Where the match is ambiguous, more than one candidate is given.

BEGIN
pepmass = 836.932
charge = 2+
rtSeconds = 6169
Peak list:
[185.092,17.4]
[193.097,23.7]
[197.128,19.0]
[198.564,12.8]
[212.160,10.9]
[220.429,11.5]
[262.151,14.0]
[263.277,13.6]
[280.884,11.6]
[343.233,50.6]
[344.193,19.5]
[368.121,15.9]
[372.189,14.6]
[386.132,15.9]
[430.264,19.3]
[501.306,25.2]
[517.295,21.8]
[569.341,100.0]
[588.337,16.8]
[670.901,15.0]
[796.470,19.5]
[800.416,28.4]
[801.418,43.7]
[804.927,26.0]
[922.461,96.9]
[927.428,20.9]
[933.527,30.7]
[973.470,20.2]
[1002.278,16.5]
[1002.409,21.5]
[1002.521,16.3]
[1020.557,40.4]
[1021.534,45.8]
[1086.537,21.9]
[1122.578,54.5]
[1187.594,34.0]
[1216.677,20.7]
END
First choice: GYATM[Oxidation]ISHNIPPLSR
Posterior probability: 90%
Molecular formula: C73H117N21O22S | Intensity explained: 29% | Protein match: magnesium chelatase (CT1955, H2VFJ5) | Position in protein: 651-665 | Order taken from the database: G1-I6, N9-I10, P11-L13, S14-R15
Fragment annotation:
193.10 → a2
262.15 → y2
569.34 → y5
796.47 → y7
804.93 → precursor-64^2
927.43 → b9-64
933.53 → y8
1020.56 → y9
1216.68 → y11-64
Probably co-isolated: SDGGSFTVGSNFSSPVK (2+, m/z 836.89): y3 343.23, y4 430.26, y5 517.30, y9 922.46, y10 1021.53, y11 1122.58

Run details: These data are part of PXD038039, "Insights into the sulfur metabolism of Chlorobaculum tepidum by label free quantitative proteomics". Sample: Chlorobaculum tepidum TLS. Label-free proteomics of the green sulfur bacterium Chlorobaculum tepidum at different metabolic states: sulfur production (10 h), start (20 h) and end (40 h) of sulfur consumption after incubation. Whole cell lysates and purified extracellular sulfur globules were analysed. Experimental condition: material: whole cell lysate; time: 40 hours post incubation. Protease used: trypsin. Peptides were fragmented with HCD.